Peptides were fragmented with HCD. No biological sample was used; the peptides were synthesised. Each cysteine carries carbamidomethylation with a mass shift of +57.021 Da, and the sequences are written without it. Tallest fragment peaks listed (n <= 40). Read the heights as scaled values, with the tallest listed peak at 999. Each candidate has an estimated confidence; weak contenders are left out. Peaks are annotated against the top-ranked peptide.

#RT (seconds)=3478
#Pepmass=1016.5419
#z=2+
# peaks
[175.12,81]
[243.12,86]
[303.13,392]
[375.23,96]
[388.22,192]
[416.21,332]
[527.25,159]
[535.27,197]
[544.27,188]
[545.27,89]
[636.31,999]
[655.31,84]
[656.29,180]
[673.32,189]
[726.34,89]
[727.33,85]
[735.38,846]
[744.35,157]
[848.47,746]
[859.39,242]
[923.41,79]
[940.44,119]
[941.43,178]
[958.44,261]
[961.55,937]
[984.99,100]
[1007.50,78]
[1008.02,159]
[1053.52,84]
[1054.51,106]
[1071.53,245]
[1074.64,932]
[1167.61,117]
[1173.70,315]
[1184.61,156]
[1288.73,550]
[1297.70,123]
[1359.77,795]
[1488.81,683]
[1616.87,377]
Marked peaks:
y1: 175.12
y3: 375.23
y4: 535.27
y5: 636.31
y6: 735.38
y7: 848.47
y8: 961.55
y9: 1074.64
y10: 1173.70
y11: 1288.73
y12: 1359.77
y13: 1488.81
y14: 1616.87
b3: 303.13
b4: 416.21
b5: 544.27
b6: 673.32
b7: 744.35
b8: 859.39
b9: 958.44
b10: 1071.53
b11: 1184.61
b12: 1297.70
b5-NH3: 527.25
b6-H2O: 655.31
b6-NH3: 656.29
b7-H2O: 726.34
b7-NH3: 727.33
b9-H2O: 940.44
b9-NH3: 941.43
b10-H2O: 1053.52
b10-NH3: 1054.51
a4: 388.22
p-NH3^2: 1008.02
Top candidate: TSNLQEADVILLVTCSIR
Probability correct: 99%
PTMs: only the fixed ones
Chemical formula: C86H150N24O30S
Mass error: +1.1 ppm
Order taken from the database: T1-N3, S16-I17